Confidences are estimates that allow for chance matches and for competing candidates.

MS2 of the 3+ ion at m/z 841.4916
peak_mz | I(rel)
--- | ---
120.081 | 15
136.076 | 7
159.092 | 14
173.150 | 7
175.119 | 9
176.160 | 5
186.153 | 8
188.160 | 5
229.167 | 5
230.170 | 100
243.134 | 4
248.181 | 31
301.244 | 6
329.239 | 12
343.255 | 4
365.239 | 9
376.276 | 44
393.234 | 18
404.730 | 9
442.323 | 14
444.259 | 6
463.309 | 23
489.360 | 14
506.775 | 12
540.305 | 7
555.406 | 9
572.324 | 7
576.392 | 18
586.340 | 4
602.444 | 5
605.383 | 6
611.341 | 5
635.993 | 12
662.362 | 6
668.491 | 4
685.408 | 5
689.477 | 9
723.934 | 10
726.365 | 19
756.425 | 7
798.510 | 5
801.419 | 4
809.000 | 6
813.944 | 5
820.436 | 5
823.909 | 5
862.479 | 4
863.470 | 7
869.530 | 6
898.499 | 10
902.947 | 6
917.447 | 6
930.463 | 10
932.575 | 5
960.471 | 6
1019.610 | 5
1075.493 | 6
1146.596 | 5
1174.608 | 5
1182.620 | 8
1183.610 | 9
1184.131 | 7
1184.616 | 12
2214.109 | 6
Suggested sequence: (tmt)-VLLLIDDEYK(tmt)VTAFPATR, probability 99%
Theoretical neutral mass: 2521.4562 Da
Precursor mass error: -1.3 ppm
Backbone bonds with an ion: 10 of 17
Source protein: ER membrane protein complex subunit 1 (EMC1, Q8N766)
Taxon: Homo sapiens
Observed mass: 2521.453 Da
Order not shown by the fragments: I5-D6, E8-K10, V11-T12, A13-F14, P15-T17
Fragment assignments: 175.119 -> y1, 444.259 -> y4, 662.362 -> y6, 862.479 -> y8, 756.425 -> y11^2+, 813.944 -> y12^2+, 329.239 -> b1, 442.323 -> b2, 555.406 -> b3, 668.491 -> b4, 301.244 -> a1, 120.081 -> F immonium, 136.076 -> Y immonium, 230.170 -> whole tag

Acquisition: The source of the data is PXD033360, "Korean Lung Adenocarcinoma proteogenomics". Taxonomy: Homo sapiens. The enzyme used for digestion was trypsin. The instrument in this experiment was Q Exactive; ions were fragmented by HCD.